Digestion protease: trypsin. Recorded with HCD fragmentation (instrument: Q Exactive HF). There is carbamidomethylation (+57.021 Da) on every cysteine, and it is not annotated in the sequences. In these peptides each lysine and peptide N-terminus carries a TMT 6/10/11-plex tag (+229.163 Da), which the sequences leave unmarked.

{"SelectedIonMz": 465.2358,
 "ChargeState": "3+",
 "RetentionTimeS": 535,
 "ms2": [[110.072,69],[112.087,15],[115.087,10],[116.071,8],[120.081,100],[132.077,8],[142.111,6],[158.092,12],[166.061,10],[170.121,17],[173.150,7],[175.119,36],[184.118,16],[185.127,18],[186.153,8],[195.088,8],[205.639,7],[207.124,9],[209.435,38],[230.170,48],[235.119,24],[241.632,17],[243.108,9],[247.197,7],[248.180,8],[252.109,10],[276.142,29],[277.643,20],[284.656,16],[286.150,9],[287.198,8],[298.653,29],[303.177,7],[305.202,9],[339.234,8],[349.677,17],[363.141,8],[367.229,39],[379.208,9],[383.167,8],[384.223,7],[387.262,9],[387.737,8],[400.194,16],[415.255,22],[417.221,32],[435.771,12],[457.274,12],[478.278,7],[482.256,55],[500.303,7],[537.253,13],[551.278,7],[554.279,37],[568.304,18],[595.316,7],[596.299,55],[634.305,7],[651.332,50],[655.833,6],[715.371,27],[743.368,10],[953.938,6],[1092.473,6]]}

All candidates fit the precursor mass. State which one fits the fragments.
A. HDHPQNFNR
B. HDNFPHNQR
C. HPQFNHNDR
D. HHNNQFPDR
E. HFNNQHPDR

It's B: HDNFPHNQR. Matched b and y ions: 5 for A, 13 for B, 3 for C, 3 for D and 3 for E.

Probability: 0.99
Assigned peaks:
120.081,imm. F
110.072,imm. H
482.256,b2
596.299,b3
651.332,y5
230.170,cleaved tag
367.229,b1
554.279,y4
175.119,y1
417.221,y3
298.653,b3^2
715.371,a4
235.119,int(PH)
277.643,y4^2
568.304,a3
241.632,b2^2
184.118,b1^2
400.194,y3-NH3
112.087,imm. R-NH3
537.253,y4-NH3
158.092,y1-NH3
252.109,int(HN)
743.368,b4
207.124,int(PH-CO)
243.108,int(NQ)
286.150,y2-NH3
339.234,a1
303.177,y2
634.305,y5-NH3